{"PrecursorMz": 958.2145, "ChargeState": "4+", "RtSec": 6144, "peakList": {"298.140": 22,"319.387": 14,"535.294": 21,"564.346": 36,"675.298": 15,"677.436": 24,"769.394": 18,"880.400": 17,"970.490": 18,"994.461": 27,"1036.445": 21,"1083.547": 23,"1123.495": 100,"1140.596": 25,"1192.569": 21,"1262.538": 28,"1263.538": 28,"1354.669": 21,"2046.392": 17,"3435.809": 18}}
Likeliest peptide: AQVHVSEEGGEPEAMLQVLGPKPALPEGTEDTAKEDA
Confidence: 0.60
Ions assigned: 298.140 -> int(PEA), 535.294 -> b5, 675.298 -> b13^2, 880.400 -> b8, 994.461 -> b10, 1036.445 -> y10, 1083.547 -> y21^2, 1123.495 -> b11, 1262.538 -> y12, 1263.538 -> y12 13C

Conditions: Origin (species): Mus musculus. The digesting enzyme was trypsin. Instrument and fragmentation method: Orbitrap Exploris 480, HCD.